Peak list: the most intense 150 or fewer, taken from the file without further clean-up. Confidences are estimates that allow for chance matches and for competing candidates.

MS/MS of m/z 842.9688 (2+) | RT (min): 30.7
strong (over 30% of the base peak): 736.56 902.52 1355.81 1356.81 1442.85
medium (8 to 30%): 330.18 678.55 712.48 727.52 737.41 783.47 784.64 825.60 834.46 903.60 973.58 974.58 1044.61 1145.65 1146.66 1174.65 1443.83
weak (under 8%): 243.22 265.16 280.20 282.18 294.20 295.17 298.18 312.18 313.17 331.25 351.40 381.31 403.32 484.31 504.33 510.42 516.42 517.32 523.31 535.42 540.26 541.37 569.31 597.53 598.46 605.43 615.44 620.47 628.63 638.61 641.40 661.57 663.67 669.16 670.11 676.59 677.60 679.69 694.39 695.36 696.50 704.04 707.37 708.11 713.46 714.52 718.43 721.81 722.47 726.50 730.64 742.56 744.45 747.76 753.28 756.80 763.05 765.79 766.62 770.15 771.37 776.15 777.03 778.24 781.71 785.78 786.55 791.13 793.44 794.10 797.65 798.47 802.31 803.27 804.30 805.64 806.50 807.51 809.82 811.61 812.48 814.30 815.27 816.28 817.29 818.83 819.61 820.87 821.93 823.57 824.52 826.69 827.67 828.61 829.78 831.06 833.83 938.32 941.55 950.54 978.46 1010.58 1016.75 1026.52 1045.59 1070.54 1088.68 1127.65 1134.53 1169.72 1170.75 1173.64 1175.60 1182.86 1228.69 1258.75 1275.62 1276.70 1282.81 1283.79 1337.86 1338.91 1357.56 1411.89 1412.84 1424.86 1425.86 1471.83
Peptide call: NKSPITAAGTEVIERV
Assignment confidence: high
Modified residues: none
Error: +4.4 ppm
Share of listed intensity explained: 57%
Backbone bonds with an ion: 12 of 15
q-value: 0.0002
Source protein: Peptidoglycan glycosyltransferase RodA (rodA, P9WN99)
Organism: Mycobacterium tuberculosis
Precursor neutral mass: 1683.923 Da
Peak annotations:
* 243.22 = b2
* 312.18 = b3-H2O
* 330.18 = b3
* 403.32 = y3
* 516.42 = y4
* 517.32 = y4 iso1
* 523.31 = b5-NH3
* 540.26 = b5
* 615.44 = y5
* 641.40 = b6
* 678.55 = y13++
* 694.39 = b7-H2O
* 695.36 = b7-NH3
* 712.48 = b7
* 713.46 = b7 iso1
* 726.50 = y6-H2O
* 727.52 = y6-NH3
* 744.45 = y6
* 783.47 = b8
* 784.64 = b15++
* 902.52 = y8
* 903.60 = y8 iso1
* 941.55 = b10
* 973.58 = y9
* 974.58 = y9 iso1
* 1044.61 = y10
* 1045.59 = y10 iso1
* 1070.54 = b11
* 1145.65 = y11
* 1146.66 = y11 iso1
* 1169.72 = b12
* 1170.75 = b12 iso1
* 1258.75 = y12
* 1282.81 = b13
* 1283.79 = b13 iso1
* 1337.86 = y13-H2O
* 1338.91 = y13-H2O iso1
* 1355.81 = y13
* 1356.81 = y13 iso1
* 1424.86 = y14-H2O
* 1442.85 = y14
* 1443.83 = y14 iso1

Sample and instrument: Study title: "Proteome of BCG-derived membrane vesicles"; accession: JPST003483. Taxonomy: Mycobacterium tuberculosis variant bovis BCG. Sample details: strain: BCG; material: membrane vesicles; extract: SDS-PAGE in-gel tryptic digest. Proteolysis was carried out with trypsin. Spectra from LTQ Orbitrap Velos Pro. Fragments were measured at unit resolution, so match them within 0.5 m/z.